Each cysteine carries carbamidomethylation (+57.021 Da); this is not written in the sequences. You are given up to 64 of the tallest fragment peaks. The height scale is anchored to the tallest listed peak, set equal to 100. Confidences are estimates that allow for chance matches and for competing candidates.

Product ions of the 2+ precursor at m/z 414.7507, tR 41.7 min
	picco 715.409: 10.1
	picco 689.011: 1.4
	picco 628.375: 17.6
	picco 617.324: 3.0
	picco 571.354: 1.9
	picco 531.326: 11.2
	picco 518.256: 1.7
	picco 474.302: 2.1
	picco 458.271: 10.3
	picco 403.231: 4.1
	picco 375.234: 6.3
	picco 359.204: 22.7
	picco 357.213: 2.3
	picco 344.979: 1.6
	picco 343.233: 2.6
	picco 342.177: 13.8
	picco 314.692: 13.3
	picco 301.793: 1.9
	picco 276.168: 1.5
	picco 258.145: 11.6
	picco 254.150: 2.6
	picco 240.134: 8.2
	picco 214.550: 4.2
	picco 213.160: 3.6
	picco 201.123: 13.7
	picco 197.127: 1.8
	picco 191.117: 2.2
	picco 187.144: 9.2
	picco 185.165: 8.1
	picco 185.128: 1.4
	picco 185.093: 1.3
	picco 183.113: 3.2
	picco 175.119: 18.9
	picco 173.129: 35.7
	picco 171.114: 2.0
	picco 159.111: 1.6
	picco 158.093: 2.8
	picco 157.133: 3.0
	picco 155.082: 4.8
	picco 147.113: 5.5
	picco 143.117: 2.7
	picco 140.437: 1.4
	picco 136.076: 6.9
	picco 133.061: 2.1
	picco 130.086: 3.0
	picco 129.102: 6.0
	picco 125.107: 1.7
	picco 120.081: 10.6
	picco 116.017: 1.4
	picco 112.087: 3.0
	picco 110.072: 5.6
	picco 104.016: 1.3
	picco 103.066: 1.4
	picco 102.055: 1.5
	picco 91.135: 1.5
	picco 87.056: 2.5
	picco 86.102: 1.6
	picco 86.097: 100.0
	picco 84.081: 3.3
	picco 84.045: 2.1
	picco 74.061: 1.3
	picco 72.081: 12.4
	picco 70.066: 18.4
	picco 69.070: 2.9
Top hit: ISGLVPSR - 0.99
Elemental formula: C36H65N11O11 | Monoisotopic mass: 827.4865 Da | Precursor mass error: +0.4 ppm | Backbone bonds with an ion: 6 of 7 | Observed mass: 827.487 Da | Residues the ladder does not order: P6-S7
Peak annotations: 70.066 (immonium P) | 72.081 (immonium V) | 86.097 (immonium L/I) | 112.087 (immonium R-NH3) | 143.117 (int(GL-CO)) | 158.093 (y1-NH3) | 171.114 (int(GL)) | 173.129 (a2) | 175.119 (y1) | 183.113 (b2-H2O) | 185.093 (int(PS)) | 185.165 (int(LV-CO)) | 197.127 (int(VP)) | 201.123 (b2) | 213.160 (int(LV)) | 240.134 (b3-H2O) | 258.145 (b3) | 314.692 (y6²⁺) | 342.177 (y3-NH3) | 357.213 (int(SGLV)) | 359.204 (y3) | 458.271 (y4) | 571.354 (y5) | 628.375 (y6) | 715.409 (y7)

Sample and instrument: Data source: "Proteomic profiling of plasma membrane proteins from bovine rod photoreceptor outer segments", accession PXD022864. Species listed for the study: Bos taurus and Mus musculus. Sample details: material: retina serial section; section number: 3. Digestion was done with trypsin. These are HCD spectra acquired on Q Exactive HF.